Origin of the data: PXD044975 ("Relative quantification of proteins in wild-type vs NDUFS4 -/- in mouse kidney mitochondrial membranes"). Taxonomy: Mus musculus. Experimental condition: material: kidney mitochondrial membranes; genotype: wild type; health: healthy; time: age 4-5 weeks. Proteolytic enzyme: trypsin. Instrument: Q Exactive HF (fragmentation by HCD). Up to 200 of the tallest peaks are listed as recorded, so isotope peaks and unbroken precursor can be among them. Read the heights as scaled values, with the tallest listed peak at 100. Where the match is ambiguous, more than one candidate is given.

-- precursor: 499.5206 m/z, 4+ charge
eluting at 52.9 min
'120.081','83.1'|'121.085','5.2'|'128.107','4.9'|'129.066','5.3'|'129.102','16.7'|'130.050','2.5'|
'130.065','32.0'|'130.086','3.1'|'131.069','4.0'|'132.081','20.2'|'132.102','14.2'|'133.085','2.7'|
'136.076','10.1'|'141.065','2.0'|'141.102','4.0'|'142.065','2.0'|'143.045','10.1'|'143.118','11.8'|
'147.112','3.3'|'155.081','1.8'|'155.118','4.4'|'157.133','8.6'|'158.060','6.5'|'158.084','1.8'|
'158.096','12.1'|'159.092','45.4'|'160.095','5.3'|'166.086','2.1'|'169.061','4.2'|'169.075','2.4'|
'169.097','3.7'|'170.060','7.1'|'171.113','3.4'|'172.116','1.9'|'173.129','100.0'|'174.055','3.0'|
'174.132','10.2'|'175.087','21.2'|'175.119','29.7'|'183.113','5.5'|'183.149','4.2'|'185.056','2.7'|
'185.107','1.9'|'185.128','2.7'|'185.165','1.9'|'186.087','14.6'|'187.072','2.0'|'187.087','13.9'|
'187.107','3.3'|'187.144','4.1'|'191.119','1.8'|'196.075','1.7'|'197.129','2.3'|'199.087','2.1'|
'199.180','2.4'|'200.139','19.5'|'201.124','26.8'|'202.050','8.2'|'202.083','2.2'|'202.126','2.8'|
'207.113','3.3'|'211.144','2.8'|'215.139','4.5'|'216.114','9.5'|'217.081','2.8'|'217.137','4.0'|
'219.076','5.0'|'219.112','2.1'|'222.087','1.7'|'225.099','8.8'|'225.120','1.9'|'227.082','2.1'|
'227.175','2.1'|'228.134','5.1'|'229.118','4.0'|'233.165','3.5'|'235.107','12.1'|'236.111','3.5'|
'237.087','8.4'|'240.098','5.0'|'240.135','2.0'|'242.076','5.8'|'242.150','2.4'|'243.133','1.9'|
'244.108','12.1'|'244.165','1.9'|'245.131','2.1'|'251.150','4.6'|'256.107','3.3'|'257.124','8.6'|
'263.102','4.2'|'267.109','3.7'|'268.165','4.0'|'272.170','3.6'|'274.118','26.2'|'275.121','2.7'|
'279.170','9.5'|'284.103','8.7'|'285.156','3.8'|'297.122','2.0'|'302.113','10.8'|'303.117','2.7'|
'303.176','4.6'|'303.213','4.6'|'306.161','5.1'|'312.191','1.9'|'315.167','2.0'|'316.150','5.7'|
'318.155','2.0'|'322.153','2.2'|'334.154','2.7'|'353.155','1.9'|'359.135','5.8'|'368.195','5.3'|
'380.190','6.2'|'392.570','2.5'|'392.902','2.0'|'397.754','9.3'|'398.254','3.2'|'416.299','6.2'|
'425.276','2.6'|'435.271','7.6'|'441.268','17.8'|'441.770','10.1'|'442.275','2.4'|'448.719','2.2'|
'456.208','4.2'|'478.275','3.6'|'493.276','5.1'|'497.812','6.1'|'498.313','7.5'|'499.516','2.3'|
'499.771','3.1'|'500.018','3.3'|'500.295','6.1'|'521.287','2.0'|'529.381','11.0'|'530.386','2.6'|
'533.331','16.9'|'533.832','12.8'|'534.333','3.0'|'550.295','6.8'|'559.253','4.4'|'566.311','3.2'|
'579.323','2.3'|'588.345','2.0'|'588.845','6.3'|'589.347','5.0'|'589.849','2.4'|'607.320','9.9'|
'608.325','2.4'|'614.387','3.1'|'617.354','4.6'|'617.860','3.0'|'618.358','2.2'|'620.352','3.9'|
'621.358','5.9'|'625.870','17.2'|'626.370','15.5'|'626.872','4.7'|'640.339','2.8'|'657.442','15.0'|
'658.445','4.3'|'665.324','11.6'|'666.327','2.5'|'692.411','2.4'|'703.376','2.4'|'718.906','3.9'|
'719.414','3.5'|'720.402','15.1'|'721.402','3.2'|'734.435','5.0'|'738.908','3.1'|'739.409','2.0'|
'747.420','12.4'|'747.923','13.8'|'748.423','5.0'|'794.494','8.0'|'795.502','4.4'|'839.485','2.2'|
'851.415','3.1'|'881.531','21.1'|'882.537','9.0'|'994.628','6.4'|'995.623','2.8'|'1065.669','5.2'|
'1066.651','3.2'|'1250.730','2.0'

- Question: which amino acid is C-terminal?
  Arginine, R.

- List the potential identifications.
  SLDWGWGQAISHQLLKR
Assignment confidence: 0.99

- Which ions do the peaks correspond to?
  173.129 -> a2; 159.092 -> immonium W; 175.119 -> y1; 201.124 -> b2; 881.531 -> y7; 200.139 -> y3-NH3^2; 441.268 -> y7^2; 625.870 -> y11^2; 533.331 -> y9^2; 626.370 -> y11^2 13C; 657.442 -> y5; 747.923 -> y13^2 13C; 533.832 -> y9^2 13C; 747.420 -> y13^2; 529.381 -> y4; 174.132 -> a2 13C; 441.770 -> y7^2 13C; 397.754 -> y6^2; 882.537 -> y7 13C; 257.124 -> int. GQA; 794.494 -> y6; 498.313 -> y8^2 13C; 994.628 -> y8; 588.845 -> y10-NH3^2; 416.299 -> y3; 497.812 -> y8^2; 359.135 -> int. DWG; 316.150 -> b3; 183.113 -> b2-H2O; 160.095 -> immonium W 13C; 748.423 -> y13^2 13C2; 589.347 -> y10-NH3^2 13C; 626.872 -> y11^2 13C2; 303.213 -> y2; 617.354 -> y11-NH3^2; 559.253 -> b5; 795.502 -> y6 13C; 658.445 -> y5 13C; 718.906 -> y12^2; 719.414 -> y12^2 13C; 500.018 -> precursor^4 13C2; 398.254 -> y6^2 13C; 499.771 -> precursor^4 13C; 738.908 -> y13-NH3^2; 534.333 -> y9^2 13C2; 617.860 -> y11-NH3^2 13C; 202.126 -> b2 13C; 995.623 -> y8 13C; 530.386 -> y4 13C; 589.849 -> y10-NH3^2 13C2; 442.275 -> y7^2 13C2; 499.516 -> precursor^4; 618.358 -> y11-NH3^2 13C2; 1250.730 -> y11; 739.409 -> y13-NH3^2 13C; 353.155 -> int. SHQ

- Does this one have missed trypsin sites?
  The chain stayed uncut after K16, which makes 1.

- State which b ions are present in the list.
  b2, b3 and b5.

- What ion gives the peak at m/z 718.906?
  Ion y12^2 is the peak at m/z 718.906: the last 12 residues (WGQAISHQLLKR), charge 2+.